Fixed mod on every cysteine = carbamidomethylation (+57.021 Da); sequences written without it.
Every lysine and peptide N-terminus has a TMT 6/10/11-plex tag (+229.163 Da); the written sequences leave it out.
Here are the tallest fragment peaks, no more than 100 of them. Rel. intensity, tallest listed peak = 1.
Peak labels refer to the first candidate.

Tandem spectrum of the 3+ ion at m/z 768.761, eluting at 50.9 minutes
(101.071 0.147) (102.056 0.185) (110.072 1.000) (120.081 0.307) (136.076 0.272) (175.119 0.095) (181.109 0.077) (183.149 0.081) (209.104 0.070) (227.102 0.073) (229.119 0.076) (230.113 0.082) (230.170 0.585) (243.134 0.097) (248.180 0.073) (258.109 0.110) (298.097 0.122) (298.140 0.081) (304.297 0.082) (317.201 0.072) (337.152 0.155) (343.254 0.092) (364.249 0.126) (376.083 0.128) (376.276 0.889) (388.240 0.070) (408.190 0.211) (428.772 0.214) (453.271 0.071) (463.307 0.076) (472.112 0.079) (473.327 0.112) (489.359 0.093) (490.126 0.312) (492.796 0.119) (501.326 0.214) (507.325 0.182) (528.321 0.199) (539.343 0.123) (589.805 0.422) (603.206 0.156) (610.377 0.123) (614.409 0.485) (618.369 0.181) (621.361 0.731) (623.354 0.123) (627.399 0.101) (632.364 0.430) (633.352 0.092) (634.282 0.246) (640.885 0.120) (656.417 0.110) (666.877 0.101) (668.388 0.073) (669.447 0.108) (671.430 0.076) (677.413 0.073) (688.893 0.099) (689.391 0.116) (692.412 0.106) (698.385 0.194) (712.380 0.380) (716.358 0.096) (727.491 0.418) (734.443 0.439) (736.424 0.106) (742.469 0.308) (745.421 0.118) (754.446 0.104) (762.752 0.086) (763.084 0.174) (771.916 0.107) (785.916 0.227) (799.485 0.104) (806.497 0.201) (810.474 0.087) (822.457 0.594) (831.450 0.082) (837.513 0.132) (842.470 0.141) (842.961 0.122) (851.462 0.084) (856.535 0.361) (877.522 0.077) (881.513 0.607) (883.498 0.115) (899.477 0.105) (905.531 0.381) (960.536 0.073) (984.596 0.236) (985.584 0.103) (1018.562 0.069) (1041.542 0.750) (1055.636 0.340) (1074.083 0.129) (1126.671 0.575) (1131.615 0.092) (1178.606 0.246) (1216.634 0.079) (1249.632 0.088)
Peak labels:
376.28,y1
621.36,y3
734.44,y4
881.51,y5
1041.54,y6
1178.61,y7
589.81,y7++
1249.63,y8
317.20,b1
388.24,b2
501.33,b3
614.41,b4
727.49,b5
856.54,b6
984.60,b7
1055.64,b8
1126.67,b9
632.36,b10++
712.38,b11++
785.92,b12++
842.47,b13++
899.48,b14++
716.36,y10-NH3++
623.35,b10-H2O++
473.33,a3
762.75,precursor-H2O+++
763.08,precursor-NH3+++
181.11,AH-CO internal
209.10,AH internal
230.11,EQ-CO internal
243.13,LE internal
258.11,EQ internal
298.10,HC internal
101.07,imm(Q)
102.06,imm(E)
110.07,imm(H)
120.08,imm(F)
230.17,whole tag
Proposed sequence: SALLLEQAAHCFINMK (0.99)
Modified residues: only the fixed ones
Explained intensity: 58%
Bonds covered: 15 of 15
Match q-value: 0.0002
Species: Rattus norvegicus
Neutral mass: 2303.261 Da

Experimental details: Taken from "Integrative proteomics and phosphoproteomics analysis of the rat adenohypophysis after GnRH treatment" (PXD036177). The sample originates from Rattus norvegicus. Recorded for this sample: material: adenohypophysis; multiplexed conditions: negative control and GnRH (gonadorelin) treated. The digest was prepared with trypsin. MS instrument: Q Exactive HF | fragmentation: HCD.